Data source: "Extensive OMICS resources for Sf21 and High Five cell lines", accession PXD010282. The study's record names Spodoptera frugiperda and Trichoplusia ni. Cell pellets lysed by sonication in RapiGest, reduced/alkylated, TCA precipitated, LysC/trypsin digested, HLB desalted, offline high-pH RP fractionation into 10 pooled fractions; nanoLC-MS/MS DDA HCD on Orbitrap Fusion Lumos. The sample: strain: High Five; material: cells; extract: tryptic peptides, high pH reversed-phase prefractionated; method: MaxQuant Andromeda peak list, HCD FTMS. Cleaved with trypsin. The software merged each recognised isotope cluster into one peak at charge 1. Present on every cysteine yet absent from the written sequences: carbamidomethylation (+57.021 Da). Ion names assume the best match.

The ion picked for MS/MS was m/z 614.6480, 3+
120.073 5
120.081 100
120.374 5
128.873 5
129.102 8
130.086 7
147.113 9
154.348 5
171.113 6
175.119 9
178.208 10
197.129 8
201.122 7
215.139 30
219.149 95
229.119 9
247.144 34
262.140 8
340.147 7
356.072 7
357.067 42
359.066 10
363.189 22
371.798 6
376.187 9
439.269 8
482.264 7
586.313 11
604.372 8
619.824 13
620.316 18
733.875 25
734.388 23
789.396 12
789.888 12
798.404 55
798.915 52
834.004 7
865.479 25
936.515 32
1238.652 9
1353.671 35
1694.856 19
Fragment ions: 120.081 F immonium, 129.102 y1-18, 130.086 y1-17, 147.113 y1, 197.129 int(LT-18), 201.122 int(VE-28), 215.139 int(LT), 219.149 a2, 229.119 int(VE), 247.144 b2, 262.140 y2, 363.189 y3, 376.187 b3, 604.372 y5, 619.824 y11^2+, 733.875 y13^2+, 789.396 y14-18^2+, 789.888 y14-17^2+, 798.404 y14^2+, 865.479 y7, 936.515 y8, 1238.652 y11, 1353.671 y12, 1694.856 y15
Top hit: FVELDSSQAFNKLTDK, confident
Monoisotopic mass: 1840.9207 Da; Bond coverage: 11 of 15; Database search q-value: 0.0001; Protein: Dipeptidyl peptidase 3 (LOC113495042, A0A7E5VMK3); Position in protein: 61-76; Protein's organism: Trichoplusia ni